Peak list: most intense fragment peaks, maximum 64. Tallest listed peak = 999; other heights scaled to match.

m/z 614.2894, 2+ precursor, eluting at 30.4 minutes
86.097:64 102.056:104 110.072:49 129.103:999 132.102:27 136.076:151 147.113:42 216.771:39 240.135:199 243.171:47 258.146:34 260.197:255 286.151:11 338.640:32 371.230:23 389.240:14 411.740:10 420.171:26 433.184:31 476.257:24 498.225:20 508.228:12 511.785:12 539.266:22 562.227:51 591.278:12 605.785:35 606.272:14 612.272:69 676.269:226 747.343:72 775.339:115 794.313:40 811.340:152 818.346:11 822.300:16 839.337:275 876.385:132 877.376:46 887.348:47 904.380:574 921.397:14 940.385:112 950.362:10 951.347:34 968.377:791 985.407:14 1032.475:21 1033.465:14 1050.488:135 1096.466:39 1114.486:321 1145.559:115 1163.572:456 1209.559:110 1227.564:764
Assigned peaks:
| m/z | ion |
|---|---|
| 968.377 | b_7 |
| 1227.564 | p |
| 904.380 | b_7-CH4SO |
| 839.337 | b_6 |
| 260.197 | y_2 |
| 676.269 | b_5 |
| 811.340 | a_6 |
| 136.076 | Y immonium |
| 775.339 | b_6-CH4SO |
| 940.385 | a_7 |
| 102.056 | E immonium |
| 612.272 | b_5-CH4SO |
| 86.097 | L/I immonium |
| 562.227 | b_4 |
| 243.171 | y_2-NH3 |
| 1096.466 | b_8 |
| 951.347 | b_7-NH3 |
| 338.640 | b_5²⁺ |
| 433.184 | b_3 |
| 132.102 | y_1 |
| 420.171 | b_6²⁺ |
| 371.230 | y_3-H2O |
| 1032.475 | b_8-CH4SO |
| 822.300 | b_6-NH3 |
| 389.240 | y_3 |
| 286.151 | b_2 |
| 950.362 | b_7-H2O |
ID: REM[+15.9949]ENYEKI
Assignment confidence: 99%
Next best: none
Molecular formula: C51H82N14O19S
Mass error: +3.3 ppm
Explained intensity: 57%
Backbone bonds with an ion: 7 of 8
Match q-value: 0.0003
Protein match: THO complex subunit 7 (THOC7, Q6I9Y2)
Residues: 76-84
Species: Homo sapiens
Neutral mass: 1226.564 Da

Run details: Derived from Homo sapiens. The sample: extract: MHC class I immunoprecipitated peptides. No protease was used to prepare these peptides. Measurements were performed with orbitrap as the instrument.